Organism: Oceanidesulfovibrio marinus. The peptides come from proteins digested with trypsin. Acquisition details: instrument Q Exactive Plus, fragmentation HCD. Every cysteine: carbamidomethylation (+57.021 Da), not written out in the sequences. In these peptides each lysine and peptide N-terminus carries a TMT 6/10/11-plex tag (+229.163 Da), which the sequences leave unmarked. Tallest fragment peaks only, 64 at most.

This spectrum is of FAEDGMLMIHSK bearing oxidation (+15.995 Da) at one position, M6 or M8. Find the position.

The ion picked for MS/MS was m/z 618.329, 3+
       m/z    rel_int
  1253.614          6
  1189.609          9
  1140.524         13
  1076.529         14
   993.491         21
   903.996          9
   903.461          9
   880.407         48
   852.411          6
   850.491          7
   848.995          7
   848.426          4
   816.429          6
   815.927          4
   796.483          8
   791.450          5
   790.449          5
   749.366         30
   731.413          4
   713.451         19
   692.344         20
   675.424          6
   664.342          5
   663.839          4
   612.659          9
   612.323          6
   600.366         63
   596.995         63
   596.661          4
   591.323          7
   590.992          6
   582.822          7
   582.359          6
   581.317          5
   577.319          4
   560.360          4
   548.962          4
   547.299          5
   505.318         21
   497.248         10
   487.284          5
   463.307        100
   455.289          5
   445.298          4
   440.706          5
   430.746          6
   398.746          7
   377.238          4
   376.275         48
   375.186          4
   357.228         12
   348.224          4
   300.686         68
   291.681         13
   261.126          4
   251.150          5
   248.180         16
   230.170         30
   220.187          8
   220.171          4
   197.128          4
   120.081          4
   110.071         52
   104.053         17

ion(s): y5++ at 430.746, b6 at 880.407 and b7 at 993.491 | fits: M8 | does not fit: M6. The modification is placed on M8, which gives FAEDGMLM(+15.99)IHSK.

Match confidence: 99%
Interpreted peaks:
mz,ion
463.307,y2
300.686,y3++
600.366,y3
596.995,precursor-CH4SO+++
110.071,imm(H)
376.275,y1
880.407,b6
749.366,b5
230.170,intact tag
993.491,b7
692.344,b4
713.451,y4
104.053,imm(M)
1076.529,b8-CH4SO
291.681,y3-H2O++
1140.524,b8
357.228,y4++
1189.609,b9-CH4SO
612.659,precursor-H2O+++ iso1
796.483,y5-CH4SO
398.746,y5-CH4SO++
430.746,y5++
612.323,precursor-H2O+++
582.359,y3-H2O
852.411,a6
1253.614,b9
487.284,y6++
581.317,y8++
251.150,int. IH
455.289,y6-CH4SO++
348.224,y4-H2O++
377.238,b1
577.319,b3
261.126,int. LM(+15.99)
445.298,y2-H2O
120.081,imm(F)